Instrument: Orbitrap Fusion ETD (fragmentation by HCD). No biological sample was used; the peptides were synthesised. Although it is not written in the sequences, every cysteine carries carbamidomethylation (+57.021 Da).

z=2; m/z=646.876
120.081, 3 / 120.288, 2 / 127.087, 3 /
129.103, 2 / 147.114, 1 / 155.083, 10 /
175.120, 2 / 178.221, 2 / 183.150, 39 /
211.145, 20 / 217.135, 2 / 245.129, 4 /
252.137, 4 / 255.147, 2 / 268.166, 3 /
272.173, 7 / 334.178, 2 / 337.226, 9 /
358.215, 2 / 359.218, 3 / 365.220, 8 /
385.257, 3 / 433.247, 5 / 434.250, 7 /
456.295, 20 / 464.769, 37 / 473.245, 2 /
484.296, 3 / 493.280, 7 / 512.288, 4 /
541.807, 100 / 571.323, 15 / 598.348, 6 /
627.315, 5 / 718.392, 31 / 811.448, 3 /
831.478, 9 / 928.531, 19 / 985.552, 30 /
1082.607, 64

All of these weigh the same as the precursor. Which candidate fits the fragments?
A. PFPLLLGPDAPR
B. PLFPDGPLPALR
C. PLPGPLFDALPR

C: PLPGPLFDALPR. Ion matches (b and y): 4 for A, 8 for B and 16 for C.

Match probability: 99%
Ions assigned: 120.081 [imm F], 127.087 [internal PG-CO], 155.083 [internal PG], 175.120 [y(1)], 183.150 [a(2)], 211.145 [b(2)], 252.137 [internal PGP], 255.147 [y(2)-NH3], 268.166 [internal LPG], 272.173 [y(2)], 337.226 [a(4)], 358.215 [internal PLF], 365.220 [b(4)], 385.257 [y(3)], 456.295 [y(4)], 464.769 [y(8)^2+], 473.245 [internal PLFD], 493.280 [y(9)^2+], 512.288 [internal PGPLF], 541.807 [y(10)^2+], 571.323 [y(5)], 598.348 [y(11)^2+], 627.315 [internal PGPLFD], 718.392 [y(6)], 831.478 [y(7)], 928.531 [y(8)], 985.552 [y(9)], 1082.607 [y(10)]